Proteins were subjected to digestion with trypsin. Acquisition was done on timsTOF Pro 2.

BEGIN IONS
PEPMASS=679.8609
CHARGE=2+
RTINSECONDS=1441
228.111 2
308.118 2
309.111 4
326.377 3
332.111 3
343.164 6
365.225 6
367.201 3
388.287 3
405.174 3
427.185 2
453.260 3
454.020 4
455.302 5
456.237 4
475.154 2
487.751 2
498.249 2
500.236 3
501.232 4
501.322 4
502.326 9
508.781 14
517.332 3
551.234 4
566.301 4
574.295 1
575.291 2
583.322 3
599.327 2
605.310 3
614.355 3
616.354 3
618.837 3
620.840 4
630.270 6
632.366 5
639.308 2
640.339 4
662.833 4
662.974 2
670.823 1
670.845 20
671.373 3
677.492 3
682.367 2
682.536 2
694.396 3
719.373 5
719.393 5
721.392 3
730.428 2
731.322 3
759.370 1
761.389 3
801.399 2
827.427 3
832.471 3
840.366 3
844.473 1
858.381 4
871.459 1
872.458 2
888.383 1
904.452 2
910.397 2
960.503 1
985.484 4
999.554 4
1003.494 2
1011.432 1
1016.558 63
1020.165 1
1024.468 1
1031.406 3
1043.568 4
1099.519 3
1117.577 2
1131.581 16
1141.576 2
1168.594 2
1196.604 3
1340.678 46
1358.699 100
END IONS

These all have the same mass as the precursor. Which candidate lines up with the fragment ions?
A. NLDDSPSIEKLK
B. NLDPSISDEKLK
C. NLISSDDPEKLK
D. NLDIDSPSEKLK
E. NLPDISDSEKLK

Which one? B, NLDPSISDEKLK. Ion types: b and y; matched: 8 for A, 12 for B, 5 for C, 9 for D and 7 for E.

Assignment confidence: 99%
Marked peaks:
y3	388.29
y4	517.33
y5	632.37
y6	719.39
y7	832.47
y9	1016.56
y9++	508.78
y10	1131.58
y10++	566.30
b3	343.16
b6	640.34
b10	1099.52
y5-H2O	614.36
y9-NH3	999.55
precursor-H2O++	670.85
internal-PSISD	500.24